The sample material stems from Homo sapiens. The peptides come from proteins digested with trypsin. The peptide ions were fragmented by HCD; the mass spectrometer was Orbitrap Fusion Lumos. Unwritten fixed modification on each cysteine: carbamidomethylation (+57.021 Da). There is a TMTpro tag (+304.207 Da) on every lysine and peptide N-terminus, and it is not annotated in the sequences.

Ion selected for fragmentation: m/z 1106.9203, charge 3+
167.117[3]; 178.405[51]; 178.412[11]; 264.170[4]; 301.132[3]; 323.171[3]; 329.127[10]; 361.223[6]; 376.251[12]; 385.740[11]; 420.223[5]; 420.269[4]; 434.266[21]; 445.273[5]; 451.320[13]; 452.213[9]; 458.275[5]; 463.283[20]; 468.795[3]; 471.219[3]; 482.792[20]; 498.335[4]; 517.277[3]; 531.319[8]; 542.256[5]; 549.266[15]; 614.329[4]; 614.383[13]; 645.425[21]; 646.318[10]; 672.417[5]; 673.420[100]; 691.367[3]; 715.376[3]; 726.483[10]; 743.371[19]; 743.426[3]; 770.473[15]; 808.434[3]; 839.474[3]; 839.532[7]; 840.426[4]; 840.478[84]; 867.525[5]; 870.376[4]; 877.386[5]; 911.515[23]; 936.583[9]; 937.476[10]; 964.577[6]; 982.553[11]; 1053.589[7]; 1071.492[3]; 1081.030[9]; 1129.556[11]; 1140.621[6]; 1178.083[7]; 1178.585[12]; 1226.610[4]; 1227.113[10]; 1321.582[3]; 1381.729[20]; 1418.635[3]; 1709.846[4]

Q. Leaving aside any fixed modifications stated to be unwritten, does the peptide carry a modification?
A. Nope.

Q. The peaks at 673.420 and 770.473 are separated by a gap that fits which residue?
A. The step is 97.053; proline (P) has residue mass 97.053 and matches it.

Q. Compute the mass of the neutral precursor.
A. 3317.739 Da, found by subtracting 1.00728 from the m/z and multiplying the difference by 3.

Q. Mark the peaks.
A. y1 at 451.320; y2 at 614.383; y3 at 743.426; y4 at 840.478; y5 at 911.515; y6 at 982.553; y7 at 1053.589; y8 at 1140.621; y9++ at 614.329; y11 at 1381.729; y11++ at 691.367; y14 at 1709.846; y19++ at 1081.030; y20++ at 1129.556; y21++ at 1178.083; y22++ at 1226.610; b1 at 376.251; b2 at 463.283; b4 at 673.420; b5 at 770.473; b6 at 867.525; b7 at 964.577; b2-H2O at 445.273; a4 at 645.425; a6 at 839.532; a7 at 936.583; internal PPGA at 323.171; internal PAC at 329.127; internal PPPGA at 420.223; internal PPGAE at 452.213; internal PGSSAA at 471.219; internal PPPPGA at 517.277; internal PPPGAE at 549.266; y21++ 13C at 1178.585; y22++ 13C at 1227.113

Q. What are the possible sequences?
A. ASPLPPPPPPPGAEPACPGSSAAAPEYK
Posterior probability: 99%
Next best: none found

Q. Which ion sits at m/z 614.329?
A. The identity of the m/z 614.329 peak is y9++: the last 9 residues (SSAAAPEYK), charge 2+.

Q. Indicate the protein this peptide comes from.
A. Putative RNA-binding protein 15B (RBM15B, Q8NDT2), residues 112 to 139.

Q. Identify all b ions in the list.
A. b1, b2, b4, b5, b6 and b7.

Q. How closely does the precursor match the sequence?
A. Calculated m/z 1106.9157 implies an error of +4.2 ppm.